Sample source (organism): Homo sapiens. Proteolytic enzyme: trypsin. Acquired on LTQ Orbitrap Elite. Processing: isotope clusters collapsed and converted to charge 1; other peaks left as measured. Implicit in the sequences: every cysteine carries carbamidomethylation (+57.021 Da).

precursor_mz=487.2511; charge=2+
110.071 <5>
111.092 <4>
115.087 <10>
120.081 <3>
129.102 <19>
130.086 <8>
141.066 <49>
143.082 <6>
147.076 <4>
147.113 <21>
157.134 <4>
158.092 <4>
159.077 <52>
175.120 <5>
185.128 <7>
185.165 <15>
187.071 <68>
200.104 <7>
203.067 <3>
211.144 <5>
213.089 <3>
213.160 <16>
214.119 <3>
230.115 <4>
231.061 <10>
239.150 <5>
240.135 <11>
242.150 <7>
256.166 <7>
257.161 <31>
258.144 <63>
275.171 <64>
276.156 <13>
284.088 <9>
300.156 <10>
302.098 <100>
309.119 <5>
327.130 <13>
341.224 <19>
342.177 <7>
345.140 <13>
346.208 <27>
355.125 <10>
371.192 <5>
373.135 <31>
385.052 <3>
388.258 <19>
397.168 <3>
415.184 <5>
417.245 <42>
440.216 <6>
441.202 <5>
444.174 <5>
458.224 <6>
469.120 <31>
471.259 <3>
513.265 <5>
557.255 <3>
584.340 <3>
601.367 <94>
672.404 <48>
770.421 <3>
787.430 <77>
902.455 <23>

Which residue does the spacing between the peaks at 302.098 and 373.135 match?
A difference of 71.037 is observed; it matches alanine (A), residue mass 71.037.

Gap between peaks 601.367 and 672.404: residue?
The match is alanine (A): gap 71.037, residue mass 71.037.

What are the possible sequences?
EGDALVNGAK, probability 95%

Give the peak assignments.
* 129.10 = y1-H2O
* 130.09 = y1-NH3
* 147.11 = y1
* 157.13 = int AL-CO
* 159.08 = a2
* 185.13 = int AL
* 185.17 = int LV-CO
* 187.07 = b2
* 213.16 = int LV
* 214.12 = int VN
* 257.16 = y3-H2O
* 258.14 = y3-NH3
* 275.17 = y3
* 284.09 = b3-H2O
* 300.16 = int DAL
* 302.10 = b3
* 342.18 = int VNGA
* 345.14 = a4
* 355.13 = b4-H2O
* 373.14 = b4
* 471.26 = y5-NH3
* 584.34 = y6-NH3
* 601.37 = y6
* 672.40 = y7
* 787.43 = y8

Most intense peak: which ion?
Peak m/z 302.098 -> b3: the first 3 residues (EGD), charge 1+.

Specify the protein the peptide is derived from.
Transport and Golgi organization protein 1 homolog (MIA3, Q5JRA6), residues 596 to 605.